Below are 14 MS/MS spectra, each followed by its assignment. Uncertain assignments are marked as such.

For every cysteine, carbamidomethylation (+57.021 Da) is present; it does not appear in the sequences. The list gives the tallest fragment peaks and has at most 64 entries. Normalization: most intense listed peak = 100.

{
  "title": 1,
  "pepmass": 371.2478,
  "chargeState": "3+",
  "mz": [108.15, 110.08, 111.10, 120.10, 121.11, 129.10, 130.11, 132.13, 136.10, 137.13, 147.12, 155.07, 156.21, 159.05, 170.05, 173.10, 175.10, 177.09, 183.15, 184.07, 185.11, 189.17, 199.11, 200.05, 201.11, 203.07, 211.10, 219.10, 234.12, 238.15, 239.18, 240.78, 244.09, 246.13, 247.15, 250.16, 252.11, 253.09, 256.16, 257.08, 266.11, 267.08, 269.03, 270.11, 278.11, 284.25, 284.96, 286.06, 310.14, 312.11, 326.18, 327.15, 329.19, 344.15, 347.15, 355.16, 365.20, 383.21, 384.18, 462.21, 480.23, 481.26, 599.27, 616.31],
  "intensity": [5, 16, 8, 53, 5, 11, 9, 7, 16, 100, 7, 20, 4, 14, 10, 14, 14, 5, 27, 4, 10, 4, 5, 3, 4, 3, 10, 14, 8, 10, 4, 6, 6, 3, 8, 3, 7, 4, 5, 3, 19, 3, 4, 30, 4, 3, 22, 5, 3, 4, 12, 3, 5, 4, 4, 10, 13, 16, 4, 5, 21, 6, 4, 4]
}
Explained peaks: 155.07 -> y1, 270.11 -> y2, 480.23 -> y4, 616.31 -> y5, 326.18 -> y8 3+, 137.13 -> y1-H2O, 252.11 -> y2-H2O, 266.11 -> b2-H2O, 256.16 -> a2, 355.16 -> a3, 383.21 -> y3 or b3, 120.10 -> imm. F, 481.26 -> y4 isotope
Best match: K[Label:13C(6)15N(2)]FVIK[Label:13C(6)15N(2)]PIDK[Label:13C(6)15N(2)] (near certain, 99%)
Calculated mass: 1110.7227 Da
Cleavages seen: 5 of 8
Stretches of unproven order: F2-I4, P6-I7

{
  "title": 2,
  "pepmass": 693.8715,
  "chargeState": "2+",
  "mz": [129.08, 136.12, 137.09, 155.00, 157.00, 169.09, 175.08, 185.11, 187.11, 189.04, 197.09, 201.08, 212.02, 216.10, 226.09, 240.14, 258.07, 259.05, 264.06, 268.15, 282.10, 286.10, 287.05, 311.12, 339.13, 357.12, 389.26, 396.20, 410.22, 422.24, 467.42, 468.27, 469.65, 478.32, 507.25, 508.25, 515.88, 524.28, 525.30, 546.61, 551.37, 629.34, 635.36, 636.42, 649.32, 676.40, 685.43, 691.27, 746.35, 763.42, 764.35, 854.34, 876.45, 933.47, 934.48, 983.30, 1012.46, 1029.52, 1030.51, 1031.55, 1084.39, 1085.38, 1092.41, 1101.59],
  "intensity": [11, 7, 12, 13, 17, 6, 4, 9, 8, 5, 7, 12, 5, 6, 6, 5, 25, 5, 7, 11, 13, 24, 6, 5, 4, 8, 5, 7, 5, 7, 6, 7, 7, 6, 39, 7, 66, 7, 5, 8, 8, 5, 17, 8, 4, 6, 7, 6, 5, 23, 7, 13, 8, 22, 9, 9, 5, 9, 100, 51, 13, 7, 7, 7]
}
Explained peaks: 185.11 -> y1, 282.10 -> y2, 410.22 -> y3, 507.25 -> y4, 635.36 -> y5, 763.42 -> y6, 876.45 -> y7, 933.47 -> y8, 467.42 -> y8 2+, 1030.51 -> y9, 515.88 -> y9 2+, 1101.59 -> y10, 551.37 -> y10 2+, 157.00 -> b2, 286.10 -> b3, 357.12 -> b4, 264.06 -> y2-H2O, 746.35 -> y6-NH3, 268.15 -> b3-H2O, 339.13 -> b4-H2O, 129.08 -> a2, 258.07 -> a3, 508.25 -> y4 isotope, 636.42 -> y5 isotope, 764.35 -> y6 isotope, 934.48 -> y8 isotope, 1031.55 -> y9 isotope
Best match: VGEAPGLQQPQPR[Label:13C(6)15N(4)] (near certain, 99%)
Calculated mass: 1385.7291 Da
Cleavages seen: 11 of 12
Stretches of unproven order: V1-G2

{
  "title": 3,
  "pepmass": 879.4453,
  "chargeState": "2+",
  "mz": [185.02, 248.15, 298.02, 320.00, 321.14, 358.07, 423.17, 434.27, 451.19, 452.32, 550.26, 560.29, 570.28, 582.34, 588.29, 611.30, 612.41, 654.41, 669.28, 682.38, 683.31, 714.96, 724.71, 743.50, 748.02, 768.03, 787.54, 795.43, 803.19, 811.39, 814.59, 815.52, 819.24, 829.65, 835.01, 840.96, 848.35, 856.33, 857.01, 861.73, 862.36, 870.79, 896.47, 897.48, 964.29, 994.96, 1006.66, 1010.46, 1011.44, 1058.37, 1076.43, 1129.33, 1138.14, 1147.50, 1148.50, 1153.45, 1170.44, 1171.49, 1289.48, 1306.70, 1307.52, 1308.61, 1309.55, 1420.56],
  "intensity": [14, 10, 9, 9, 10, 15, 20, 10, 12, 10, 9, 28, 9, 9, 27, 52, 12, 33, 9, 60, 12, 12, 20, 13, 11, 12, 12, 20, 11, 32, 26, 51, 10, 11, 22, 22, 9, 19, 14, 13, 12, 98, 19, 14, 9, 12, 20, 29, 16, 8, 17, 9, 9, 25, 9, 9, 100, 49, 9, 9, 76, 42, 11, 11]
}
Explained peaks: 185.02 -> y1, 611.30 -> y6, 682.38 -> y7, 795.43 -> y8, 896.47 -> y9, 1010.46 -> y10, 1170.44 -> y11, 1307.52 -> y12, 654.41 -> y12 2+, 1420.56 -> y13, 768.03 -> y14 2+, 811.39 -> y15 2+, 451.19 -> b4, 588.29 -> b5, 862.36 -> b7, 1076.43 -> b9, 1147.50 -> b10, 1153.45 -> y11-NH3, 321.14 -> b3-NH3, 434.27 -> b4-NH3, 570.28 -> b5-H2O, 423.17 -> a4, 560.29 -> a5, 870.79 -> parent-H2O 2+, 612.41 -> y6 isotope, 683.31 -> y7 isotope, 897.48 -> y9 isotope, 1011.44 -> y10 isotope, 1148.50 -> b10 isotope, 1171.49 -> y11 isotope, 1308.61 -> y12 isotope
Best match: K[Label:13C(6)15N(2)]SNIHCNTIAPNAGSR[Label:13C(6)15N(4)] (near certain, 99%)
Calculated mass: 1756.8758 Da
Cleavages seen: 11 of 15
Stretches of unproven order: P11-S15

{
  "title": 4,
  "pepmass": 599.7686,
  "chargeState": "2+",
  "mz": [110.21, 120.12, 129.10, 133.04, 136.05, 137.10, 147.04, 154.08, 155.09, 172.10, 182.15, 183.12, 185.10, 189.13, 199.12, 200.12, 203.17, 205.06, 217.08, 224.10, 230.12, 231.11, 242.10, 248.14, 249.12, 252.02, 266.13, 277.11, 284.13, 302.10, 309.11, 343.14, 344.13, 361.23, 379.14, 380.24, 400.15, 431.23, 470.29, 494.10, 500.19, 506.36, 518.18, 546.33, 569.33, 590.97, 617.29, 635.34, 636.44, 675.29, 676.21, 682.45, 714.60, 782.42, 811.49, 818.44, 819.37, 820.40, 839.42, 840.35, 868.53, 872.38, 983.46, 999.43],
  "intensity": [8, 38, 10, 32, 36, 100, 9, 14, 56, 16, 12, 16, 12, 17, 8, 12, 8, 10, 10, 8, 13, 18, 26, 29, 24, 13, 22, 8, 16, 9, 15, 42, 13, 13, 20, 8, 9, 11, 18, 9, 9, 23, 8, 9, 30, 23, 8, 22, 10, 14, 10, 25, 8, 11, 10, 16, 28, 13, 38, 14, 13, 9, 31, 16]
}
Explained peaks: 155.09 -> y1, 242.10 -> y2, 506.36 -> y4, 635.34 -> y5, 782.42 -> y6, 839.42 -> y7, 999.43 -> y8, 500.19 -> y8 2+, 200.12 -> b2, 137.10 -> y1-H2O, 224.10 -> y2-H2O, 617.29 -> y5-H2O, 182.15 -> b2-H2O, 183.12 -> b2-NH3, 400.15 -> b4-NH3, 675.29 -> b6-H2O, 172.10 -> a2, 343.14 -> y3 or b3-NH3, 590.97 -> parent-H2O 2+, 120.12 -> imm. F, 136.05 -> imm. Y, 636.44 -> y5 isotope, 840.35 -> y7 isotope
Best match: QACGFEYTSK[Label:13C(6)15N(2)] (near certain, 99%)
Calculated mass: 1197.5216 Da
Cleavages seen: 7 of 9
Stretches of unproven order: Q1-A2, Y7-T8

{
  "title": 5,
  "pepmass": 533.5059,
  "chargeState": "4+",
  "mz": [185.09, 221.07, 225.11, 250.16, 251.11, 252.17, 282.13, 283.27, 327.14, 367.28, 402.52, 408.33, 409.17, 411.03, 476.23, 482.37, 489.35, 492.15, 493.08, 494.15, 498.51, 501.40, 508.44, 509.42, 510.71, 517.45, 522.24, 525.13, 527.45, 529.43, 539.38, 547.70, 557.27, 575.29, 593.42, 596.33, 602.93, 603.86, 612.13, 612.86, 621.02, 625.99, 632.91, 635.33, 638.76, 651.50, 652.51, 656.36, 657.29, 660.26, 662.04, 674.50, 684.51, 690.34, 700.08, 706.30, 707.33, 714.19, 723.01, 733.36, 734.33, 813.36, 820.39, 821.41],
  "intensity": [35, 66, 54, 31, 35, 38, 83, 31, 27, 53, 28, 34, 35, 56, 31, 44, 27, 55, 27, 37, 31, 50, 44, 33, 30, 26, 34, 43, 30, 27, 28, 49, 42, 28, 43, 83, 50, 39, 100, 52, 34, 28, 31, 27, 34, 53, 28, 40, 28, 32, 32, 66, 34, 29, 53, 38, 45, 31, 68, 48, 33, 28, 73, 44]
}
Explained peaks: 539.38 -> y4, 596.33 -> y5, 733.36 -> y6, 621.02 -> y10 2+, 250.16 -> b2, 706.30 -> b6, 510.71 -> b9 2+, 700.08 -> b12 2+, 656.36 -> y11 2+ or b11 2+, 820.39 -> y7 or b7
Best match: IK[Label:13C(6)15N(2)]DEPDNAQEYSHGQQQK[Label:13C(6)15N(2)] (near certain, 99%)
Calculated mass: 2129.9949 Da
Cleavages seen: 7 of 17
Stretches of unproven order: I1-K2, D3-D6, N7-A8, E10-S12, Q15-K18

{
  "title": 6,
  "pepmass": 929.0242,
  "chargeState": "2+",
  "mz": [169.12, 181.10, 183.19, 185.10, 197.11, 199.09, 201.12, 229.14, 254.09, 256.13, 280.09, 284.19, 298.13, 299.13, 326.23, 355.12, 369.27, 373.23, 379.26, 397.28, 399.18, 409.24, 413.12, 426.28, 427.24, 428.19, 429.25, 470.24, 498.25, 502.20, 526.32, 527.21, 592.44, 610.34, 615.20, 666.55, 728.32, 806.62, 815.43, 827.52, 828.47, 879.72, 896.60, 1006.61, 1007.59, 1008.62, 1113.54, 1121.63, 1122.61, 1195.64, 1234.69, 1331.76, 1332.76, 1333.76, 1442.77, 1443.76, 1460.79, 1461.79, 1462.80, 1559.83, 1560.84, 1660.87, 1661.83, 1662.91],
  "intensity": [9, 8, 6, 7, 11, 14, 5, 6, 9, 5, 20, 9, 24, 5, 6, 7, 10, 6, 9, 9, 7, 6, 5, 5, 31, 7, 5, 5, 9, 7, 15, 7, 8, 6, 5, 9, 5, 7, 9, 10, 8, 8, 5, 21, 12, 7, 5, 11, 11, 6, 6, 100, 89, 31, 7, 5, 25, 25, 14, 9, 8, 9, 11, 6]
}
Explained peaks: 185.10 -> y1, 592.44 -> y4, 806.62 -> y6, 1006.61 -> y8, 1121.63 -> y9, 1234.69 -> y10, 1331.76 -> y11, 666.55 -> y11 2+, 1460.79 -> y12, 1559.83 -> y13, 1660.87 -> y14, 879.72 -> y15 2+, 197.11 -> b2, 298.13 -> b3, 397.28 -> b4, 526.32 -> b5, 427.24 -> y3-H2O, 1442.77 -> y12-H2O, 280.09 -> b3-H2O, 379.26 -> b4-H2O, 169.12 -> a2, 369.27 -> a4, 498.25 -> a5, 527.21 -> b5 isotope, 1007.59 -> y8 isotope, 1332.76 -> y11 isotope, 1461.79 -> y12 isotope, 1560.84 -> y13 isotope
Best match: VPTVEPLDSLTLFLFR[Label:13C(6)15N(4)] (near certain, 99%)
Calculated mass: 1856.0323 Da
Cleavages seen: 11 of 15
Stretches of unproven order: S9-L10, T11-L12, F13-F15

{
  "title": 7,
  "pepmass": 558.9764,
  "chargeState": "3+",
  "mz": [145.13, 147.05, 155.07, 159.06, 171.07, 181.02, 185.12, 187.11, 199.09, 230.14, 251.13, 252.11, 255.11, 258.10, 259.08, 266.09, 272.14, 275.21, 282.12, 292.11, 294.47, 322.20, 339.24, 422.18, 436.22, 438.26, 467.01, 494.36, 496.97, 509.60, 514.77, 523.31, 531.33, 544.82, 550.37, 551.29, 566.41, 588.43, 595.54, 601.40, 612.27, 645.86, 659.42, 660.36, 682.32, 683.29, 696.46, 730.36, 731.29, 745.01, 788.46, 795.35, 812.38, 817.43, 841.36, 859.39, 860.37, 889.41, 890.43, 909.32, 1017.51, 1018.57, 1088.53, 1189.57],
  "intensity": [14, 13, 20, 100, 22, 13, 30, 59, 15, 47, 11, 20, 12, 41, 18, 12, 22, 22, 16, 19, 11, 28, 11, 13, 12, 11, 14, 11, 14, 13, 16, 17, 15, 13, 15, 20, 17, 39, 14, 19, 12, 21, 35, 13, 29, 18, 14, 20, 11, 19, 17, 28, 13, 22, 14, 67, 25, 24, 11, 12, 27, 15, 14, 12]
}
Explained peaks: 155.07 -> y1, 531.33 -> y4, 588.43 -> y5, 659.42 -> y6, 788.46 -> y7, 889.41 -> y8, 1017.51 -> y10, 509.60 -> y10 2+, 1088.53 -> y11, 1189.57 -> y12, 595.54 -> y12 2+, 645.86 -> y13 2+, 696.46 -> y14 2+, 745.01 -> y15 2+, 187.11 -> b2, 612.27 -> b14-H2O 2+, 159.06 -> a2, 266.09 -> b3-H2O or y4 2+, 660.36 -> y6 isotope, 890.43 -> y8 isotope, 1018.57 -> y10 isotope
Best match: SVPTTTAGATEAGPLR[Label:13C(6)15N(4)]K[Label:13C(6)15N(2)] (near certain, 99%)
Calculated mass: 1673.9067 Da
Cleavages seen: 12 of 16
Stretches of unproven order: S1-V2, G8-A9, P14-R16

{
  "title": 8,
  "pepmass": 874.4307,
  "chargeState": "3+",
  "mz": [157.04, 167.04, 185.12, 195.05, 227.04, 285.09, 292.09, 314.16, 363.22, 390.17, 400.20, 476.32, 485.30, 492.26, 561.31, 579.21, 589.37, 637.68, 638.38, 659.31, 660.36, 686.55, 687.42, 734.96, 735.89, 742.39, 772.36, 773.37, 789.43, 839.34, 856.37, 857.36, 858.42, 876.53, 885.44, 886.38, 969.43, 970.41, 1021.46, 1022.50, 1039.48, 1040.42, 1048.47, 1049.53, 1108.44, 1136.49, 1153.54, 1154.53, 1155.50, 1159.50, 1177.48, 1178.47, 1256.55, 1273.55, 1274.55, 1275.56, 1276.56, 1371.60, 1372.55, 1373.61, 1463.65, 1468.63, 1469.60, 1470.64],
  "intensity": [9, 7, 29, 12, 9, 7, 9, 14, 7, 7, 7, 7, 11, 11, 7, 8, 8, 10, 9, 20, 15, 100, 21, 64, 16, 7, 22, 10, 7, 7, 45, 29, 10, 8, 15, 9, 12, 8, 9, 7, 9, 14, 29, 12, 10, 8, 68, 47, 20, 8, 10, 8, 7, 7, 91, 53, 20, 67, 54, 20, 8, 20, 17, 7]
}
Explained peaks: 314.16 -> y2, 659.31 -> y5, 772.36 -> y6, 885.44 -> y7, 1048.47 -> y8, 1177.48 -> y9, 1274.55 -> y10, 1371.60 -> y11, 686.55 -> y11 2+, 1468.63 -> y12, 734.96 -> y12 2+, 589.37 -> b6, 789.43 -> b8, 876.53 -> b9, 1039.48 -> b10, 1153.54 -> b11, 1159.50 -> y9-H2O, 1256.55 -> y10-H2O, 1021.46 -> b10-H2O, 1136.49 -> b11-NH3, 157.04 -> a2, 561.31 -> a6, 185.12 -> y1 or b2, 773.37 -> y6 isotope, 886.38 -> y7 isotope, 1049.53 -> y8 isotope, 1178.47 -> y9 isotope, 1275.56 -> y10 isotope, 1372.55 -> y11 isotope, 1469.60 -> y12 isotope
Best match: LALPGHAESYNPPPEYLLSEEER[Label:13C(6)15N(4)] (near certain, 99%)
Calculated mass: 2620.2685 Da
Cleavages seen: 13 of 22
Stretches of unproven order: L1-H6, A7-E8, S19-E21, E22-R23

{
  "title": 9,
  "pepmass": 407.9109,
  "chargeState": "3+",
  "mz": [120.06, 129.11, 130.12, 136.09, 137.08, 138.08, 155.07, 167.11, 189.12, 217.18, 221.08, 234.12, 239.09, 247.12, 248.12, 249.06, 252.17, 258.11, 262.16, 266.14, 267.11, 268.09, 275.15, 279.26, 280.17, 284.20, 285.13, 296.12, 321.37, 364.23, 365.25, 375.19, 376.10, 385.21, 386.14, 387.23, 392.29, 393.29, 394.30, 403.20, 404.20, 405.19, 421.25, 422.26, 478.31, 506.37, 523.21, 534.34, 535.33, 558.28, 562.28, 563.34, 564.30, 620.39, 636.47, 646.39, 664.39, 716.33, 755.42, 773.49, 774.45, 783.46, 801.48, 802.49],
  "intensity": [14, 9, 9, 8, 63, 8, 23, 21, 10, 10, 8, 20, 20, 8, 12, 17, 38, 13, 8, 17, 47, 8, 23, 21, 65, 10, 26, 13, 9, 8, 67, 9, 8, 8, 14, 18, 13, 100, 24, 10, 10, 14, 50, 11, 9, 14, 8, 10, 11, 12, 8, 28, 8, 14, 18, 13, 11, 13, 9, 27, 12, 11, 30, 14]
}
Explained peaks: 155.07 -> y1, 284.20 -> y2, 421.25 -> y3, 558.28 -> y4, 716.33 -> y6, 280.17 -> b2, 393.29 -> b3, 506.37 -> b4, 563.34 -> b5, 664.39 -> b6, 801.48 -> b7, 534.34 -> b9 2+, 137.08 -> y1-H2O, 266.14 -> y2-H2O, 267.11 -> y2-NH3, 403.20 -> y3-H2O, 262.16 -> b2-H2O, 646.39 -> b6-H2O, 783.46 -> b7-H2O, 252.17 -> a2, 365.25 -> a3, 478.31 -> a4, 394.30 -> b3 isotope, 422.26 -> y3 isotope, 564.30 -> b5 isotope, 802.49 -> b7 isotope
Best match: R[Label:13C(6)15N(4)]IILGTHHEK[Label:13C(6)15N(2)] (near certain, 99%)
Calculated mass: 1220.7109 Da
Cleavages seen: 8 of 9
Stretches of unproven order: R1-I2

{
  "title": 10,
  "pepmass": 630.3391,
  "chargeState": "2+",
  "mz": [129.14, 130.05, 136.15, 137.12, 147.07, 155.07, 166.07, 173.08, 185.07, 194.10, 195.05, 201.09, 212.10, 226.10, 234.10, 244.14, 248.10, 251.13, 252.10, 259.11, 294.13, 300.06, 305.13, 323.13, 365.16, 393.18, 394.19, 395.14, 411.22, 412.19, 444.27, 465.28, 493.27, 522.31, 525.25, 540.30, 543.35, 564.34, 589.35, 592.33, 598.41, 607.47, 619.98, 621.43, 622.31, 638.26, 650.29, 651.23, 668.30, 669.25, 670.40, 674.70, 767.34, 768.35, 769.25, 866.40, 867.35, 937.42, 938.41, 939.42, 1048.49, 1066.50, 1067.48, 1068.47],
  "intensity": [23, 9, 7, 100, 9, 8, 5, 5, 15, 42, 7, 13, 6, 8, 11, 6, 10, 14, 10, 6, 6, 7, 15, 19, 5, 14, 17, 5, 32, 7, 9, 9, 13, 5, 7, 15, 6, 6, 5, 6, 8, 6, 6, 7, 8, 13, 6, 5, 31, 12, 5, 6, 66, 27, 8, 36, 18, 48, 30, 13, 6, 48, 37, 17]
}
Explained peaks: 185.07 -> y1, 411.22 -> y3, 540.30 -> y4, 668.30 -> y5, 767.34 -> y6, 866.40 -> y7, 937.42 -> y8, 1066.50 -> y9, 194.10 -> b2, 323.13 -> b3, 394.19 -> b4, 493.27 -> b5, 592.33 -> b6, 393.18 -> y3-H2O, 522.31 -> y4-H2O, 650.29 -> y5-H2O, 1048.49 -> y9-H2O, 305.13 -> b3-H2O, 166.07 -> a2, 564.34 -> a6, 621.43 -> parent-H2O 2+, 622.31 -> parent-NH3 2+, 395.14 -> b4 isotope, 412.19 -> y3 isotope, 669.25 -> y5 isotope, 768.35 -> y6 isotope, 867.35 -> y7 isotope, 938.41 -> y8 isotope, 1067.48 -> y9 isotope
Best match: GK[Label:13C(6)15N(2)]EAVVQEPER[Label:13C(6)15N(4)] (near certain, 99%)
Calculated mass: 1258.6636 Da
Cleavages seen: 8 of 10
Stretches of unproven order: G1-K2, P9-E10

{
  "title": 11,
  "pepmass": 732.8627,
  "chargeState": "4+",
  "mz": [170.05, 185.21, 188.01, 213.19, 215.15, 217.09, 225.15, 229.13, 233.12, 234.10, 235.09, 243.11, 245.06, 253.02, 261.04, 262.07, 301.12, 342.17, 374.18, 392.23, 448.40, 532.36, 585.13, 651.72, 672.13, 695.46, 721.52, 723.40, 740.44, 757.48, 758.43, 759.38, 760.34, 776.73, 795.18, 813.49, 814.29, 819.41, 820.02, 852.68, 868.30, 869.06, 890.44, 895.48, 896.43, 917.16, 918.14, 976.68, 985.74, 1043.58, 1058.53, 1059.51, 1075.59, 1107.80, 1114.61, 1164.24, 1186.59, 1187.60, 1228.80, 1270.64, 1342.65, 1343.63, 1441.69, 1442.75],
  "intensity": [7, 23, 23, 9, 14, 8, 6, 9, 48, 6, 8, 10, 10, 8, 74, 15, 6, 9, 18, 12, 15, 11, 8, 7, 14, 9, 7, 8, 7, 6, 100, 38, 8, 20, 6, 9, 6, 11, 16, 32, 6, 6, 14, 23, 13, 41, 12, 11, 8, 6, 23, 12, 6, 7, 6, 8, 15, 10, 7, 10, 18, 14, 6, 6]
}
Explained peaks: 185.21 -> y1, 532.36 -> y4, 758.43 -> y6, 895.48 -> y7, 448.40 -> y7 2+, 1058.53 -> y8, 1186.59 -> y9, 1342.65 -> y11, 672.13 -> y11 2+, 1441.69 -> y12, 721.52 -> y12 2+, 795.18 -> y13 2+, 868.30 -> y14 2+, 917.16 -> y15 2+, 985.74 -> y16 2+, 1107.80 -> y18 2+, 1164.24 -> y19 2+, 776.73 -> y19 3+, 1228.80 -> y20 2+, 819.41 -> y20 3+, 852.68 -> y21 3+, 890.44 -> y22 3+, 261.04 -> b2, 374.18 -> b3, 740.44 -> y6-H2O, 976.68 -> y16-H2O 2+, 243.11 -> b2-H2O, 233.12 -> a2, 813.49 -> b14-H2O 2+ or y20-H2O 3+, 759.38 -> y6 isotope, 896.43 -> y7 isotope, 1059.51 -> y8 isotope, 1187.60 -> y9 isotope, 1343.63 -> y11 isotope, 1442.75 -> y12 isotope
Best match: MEIVELEDHPFFVGVQYHPEFLSR[Label:13C(6)15N(4)] (near certain, 99%)
Calculated mass: 2927.4192 Da
Cleavages seen: 17 of 23
Stretches of unproven order: M1-E2, E7-D8, G14-V15, P19-E20, F21-S23

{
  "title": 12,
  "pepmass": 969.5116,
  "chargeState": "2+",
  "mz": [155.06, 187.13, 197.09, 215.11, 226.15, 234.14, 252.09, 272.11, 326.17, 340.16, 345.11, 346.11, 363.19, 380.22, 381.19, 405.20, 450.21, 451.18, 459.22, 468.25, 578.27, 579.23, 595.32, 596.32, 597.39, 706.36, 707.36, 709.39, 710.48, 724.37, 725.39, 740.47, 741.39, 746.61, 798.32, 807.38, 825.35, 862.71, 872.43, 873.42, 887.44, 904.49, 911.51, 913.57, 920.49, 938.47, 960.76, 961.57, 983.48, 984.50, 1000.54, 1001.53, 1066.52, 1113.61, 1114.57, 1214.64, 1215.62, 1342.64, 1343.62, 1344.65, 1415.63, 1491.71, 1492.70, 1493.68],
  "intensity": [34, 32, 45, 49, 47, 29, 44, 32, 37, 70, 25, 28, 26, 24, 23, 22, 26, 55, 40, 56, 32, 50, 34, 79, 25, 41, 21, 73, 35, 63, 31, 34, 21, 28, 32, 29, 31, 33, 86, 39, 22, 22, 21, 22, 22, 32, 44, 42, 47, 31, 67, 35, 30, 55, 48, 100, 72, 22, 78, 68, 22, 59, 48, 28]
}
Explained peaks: 155.06 -> y1, 226.15 -> y2, 340.16 -> y3, 468.25 -> y4, 596.32 -> y5, 709.39 -> y6, 872.43 -> y7, 1000.54 -> y8, 1113.61 -> y9, 1214.64 -> y10, 1343.62 -> y11, 740.47 -> y12 2+, 862.71 -> y14 2+, 215.11 -> b2, 459.22 -> b4, 595.32 -> b5, 724.37 -> b6, 825.35 -> b7, 938.47 -> b8, 1066.52 -> b9, 1342.64 -> b11, 450.21 -> y4-H2O, 197.09 -> b2-H2O, 326.17 -> b3-H2O, 706.36 -> b6-H2O, 807.38 -> b7-H2O, 920.49 -> b8-H2O, 187.13 -> a2, 578.27 -> y5-H2O or b5-NH3, 960.76 -> parent-H2O 2+, 597.39 -> y5 isotope, 710.48 -> y6 isotope, 725.39 -> b6 isotope, 873.42 -> y7 isotope, 1001.53 -> y8 isotope, 1114.57 -> y9 isotope, 1215.62 -> y10 isotope, 1344.65 -> y11 isotope
Best match: LTEDK[Label:13C(6)15N(2)]ETLQYLQQNAK[Label:13C(6)15N(2)] (near certain, 99%)
Calculated mass: 1937.0077 Da
Cleavages seen: 13 of 15
Stretches of unproven order: L1-T2, E3-D4

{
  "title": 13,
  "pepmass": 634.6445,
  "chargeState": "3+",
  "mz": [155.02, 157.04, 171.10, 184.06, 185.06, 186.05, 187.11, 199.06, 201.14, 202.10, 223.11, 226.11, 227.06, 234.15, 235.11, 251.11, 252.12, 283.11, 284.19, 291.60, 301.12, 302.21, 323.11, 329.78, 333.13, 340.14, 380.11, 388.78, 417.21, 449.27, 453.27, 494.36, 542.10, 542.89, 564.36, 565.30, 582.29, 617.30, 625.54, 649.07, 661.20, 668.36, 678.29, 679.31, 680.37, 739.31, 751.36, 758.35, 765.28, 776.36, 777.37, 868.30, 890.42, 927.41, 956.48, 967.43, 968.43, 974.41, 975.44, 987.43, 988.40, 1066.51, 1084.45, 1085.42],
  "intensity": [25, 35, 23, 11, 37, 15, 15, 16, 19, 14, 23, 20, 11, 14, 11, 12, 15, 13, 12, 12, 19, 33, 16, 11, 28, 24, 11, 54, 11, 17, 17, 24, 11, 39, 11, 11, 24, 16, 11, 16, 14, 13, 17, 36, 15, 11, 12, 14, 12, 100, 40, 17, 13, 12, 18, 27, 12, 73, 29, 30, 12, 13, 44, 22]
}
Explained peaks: no assignments
Best match: no reliable match

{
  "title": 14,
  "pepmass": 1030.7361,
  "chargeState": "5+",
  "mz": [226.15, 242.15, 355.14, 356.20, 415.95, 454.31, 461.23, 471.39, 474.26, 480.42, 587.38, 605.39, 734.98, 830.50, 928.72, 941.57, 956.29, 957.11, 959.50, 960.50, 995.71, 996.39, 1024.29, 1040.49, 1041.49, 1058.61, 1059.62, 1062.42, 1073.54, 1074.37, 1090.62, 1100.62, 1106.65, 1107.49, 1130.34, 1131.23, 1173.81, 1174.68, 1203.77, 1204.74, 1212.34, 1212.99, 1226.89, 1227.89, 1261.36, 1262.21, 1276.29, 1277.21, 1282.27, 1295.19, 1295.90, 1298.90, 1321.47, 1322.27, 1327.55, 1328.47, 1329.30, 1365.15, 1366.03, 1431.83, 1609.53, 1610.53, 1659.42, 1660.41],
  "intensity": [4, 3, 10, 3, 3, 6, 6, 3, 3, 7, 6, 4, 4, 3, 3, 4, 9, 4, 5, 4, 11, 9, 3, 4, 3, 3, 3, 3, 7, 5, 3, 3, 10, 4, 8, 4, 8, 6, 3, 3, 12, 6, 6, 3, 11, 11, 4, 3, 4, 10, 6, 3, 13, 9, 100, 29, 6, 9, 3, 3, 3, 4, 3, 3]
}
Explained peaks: no assignments
Best match: unassigned

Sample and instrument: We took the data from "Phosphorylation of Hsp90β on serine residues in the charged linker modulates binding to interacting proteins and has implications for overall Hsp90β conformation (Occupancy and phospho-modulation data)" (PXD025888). This sample is of Homo sapiens origin. The mass spectrometer was Orbitrap Fusion. Expect fragment mass errors of up to 0.5 m/z.